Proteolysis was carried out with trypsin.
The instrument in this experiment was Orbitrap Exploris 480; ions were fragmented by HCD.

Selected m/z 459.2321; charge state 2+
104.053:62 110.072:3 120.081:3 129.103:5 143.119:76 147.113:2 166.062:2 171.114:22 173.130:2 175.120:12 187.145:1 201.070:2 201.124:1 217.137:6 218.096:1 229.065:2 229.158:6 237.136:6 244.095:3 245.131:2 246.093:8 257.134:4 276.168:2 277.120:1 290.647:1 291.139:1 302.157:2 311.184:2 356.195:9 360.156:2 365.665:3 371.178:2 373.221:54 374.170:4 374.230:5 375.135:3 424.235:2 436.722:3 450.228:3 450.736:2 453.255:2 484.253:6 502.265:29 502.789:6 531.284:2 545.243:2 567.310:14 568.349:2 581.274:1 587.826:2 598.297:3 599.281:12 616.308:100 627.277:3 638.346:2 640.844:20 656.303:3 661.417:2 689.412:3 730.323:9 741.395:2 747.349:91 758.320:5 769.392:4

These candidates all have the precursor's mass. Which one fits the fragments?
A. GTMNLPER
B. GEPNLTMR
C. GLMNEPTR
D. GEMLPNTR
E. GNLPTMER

C, i.e. GLMNEPTR. Counting the matched b and y ions gives 1 for A, 1 for B, 9 for C, 2 for D and 1 for E.

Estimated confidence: 0.99
Peak assignments:
- 175.120: y1
- 276.168: y2
- 373.221: y3
- 502.265: y4
- 616.308: y5
- 747.349: y6
- 171.114: b2
- 302.157: b3
- 545.243: b5
- 356.195: y3-NH3
- 484.253: y4-H2O
- 598.297: y5-H2O
- 599.281: y5-NH3
- 730.323: y6-NH3
- 365.665: y6-NH3++
- 143.119: a2
- 450.228: parent-H2O++
- 217.137: int LM-CO
- 218.096: int MN-CO
- 244.095: int NE
- 245.131: int LM
- 246.093: int MN
- 375.135: int MNE
- 104.053: imm. M